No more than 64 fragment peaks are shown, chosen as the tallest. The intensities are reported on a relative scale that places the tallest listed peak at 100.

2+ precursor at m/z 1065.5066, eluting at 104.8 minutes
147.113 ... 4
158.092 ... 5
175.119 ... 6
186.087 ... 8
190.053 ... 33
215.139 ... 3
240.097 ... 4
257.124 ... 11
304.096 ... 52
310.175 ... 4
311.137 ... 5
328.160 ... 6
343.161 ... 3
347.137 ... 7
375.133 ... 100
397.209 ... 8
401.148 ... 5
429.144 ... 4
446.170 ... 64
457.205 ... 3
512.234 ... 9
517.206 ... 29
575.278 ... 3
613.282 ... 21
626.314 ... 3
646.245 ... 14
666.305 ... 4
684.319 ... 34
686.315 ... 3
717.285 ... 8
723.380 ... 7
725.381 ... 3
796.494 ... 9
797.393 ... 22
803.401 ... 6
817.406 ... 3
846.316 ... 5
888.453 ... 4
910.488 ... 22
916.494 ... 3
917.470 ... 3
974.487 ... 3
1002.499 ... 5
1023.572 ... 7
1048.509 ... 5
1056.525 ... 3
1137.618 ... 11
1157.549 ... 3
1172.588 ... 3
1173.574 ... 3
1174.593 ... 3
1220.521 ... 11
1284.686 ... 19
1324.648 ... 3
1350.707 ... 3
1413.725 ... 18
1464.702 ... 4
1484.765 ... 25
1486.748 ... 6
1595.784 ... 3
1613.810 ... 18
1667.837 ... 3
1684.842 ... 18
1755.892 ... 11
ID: [Acetyl]-M[Oxidation]NAAAEAEFNILLATDSYK
Certainty: near certain
Other candidates: none
Formula: C93H144N22O33S; Theoretical neutral mass: 2128.9987 Da; Precursor mass error: -0.0 ppm; Matched intensity: 81%; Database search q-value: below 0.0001; Residues whose order the peaks leave open: none
Annotated peaks: b3 = 375.133 | b4 = 446.170 | b2 = 304.096 | y6 = 684.319 | b1 = 190.053 | b5 = 517.206 | y13 = 1484.765 | y8 = 910.488 | y5 = 613.282 | y11 = 1284.686 | y15 = 1684.842 | y12 = 1413.725 | y14 = 1613.810 | b6 = 646.245 | y16 = 1755.892 | b11 = 1220.521 | internal NAA = 257.124 | y10 = 1137.618 | y4 = 512.234 | internal NA = 186.087 | y3 = 397.209 | b7 = 717.285 | y9 = 1023.572 | a3 = 347.137 | internal NAAA = 328.160 | b3-64 = 311.137 | internal NA-28 = 158.092 | b2-64 = 240.097 | b4-17 = 429.144 | y6-18 = 666.305 | y2 = 310.175 | y1 = 147.113 | y14-18 = 1595.784 | internal AAAE = 343.161

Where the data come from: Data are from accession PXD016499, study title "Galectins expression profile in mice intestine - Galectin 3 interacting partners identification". The sample comes from Mus musculus. Sample conditions: strain: C57BL/6; material: jejunum enterocytes. Protease for the digest: trypsin. The technique used to fragment the peptides was HCD.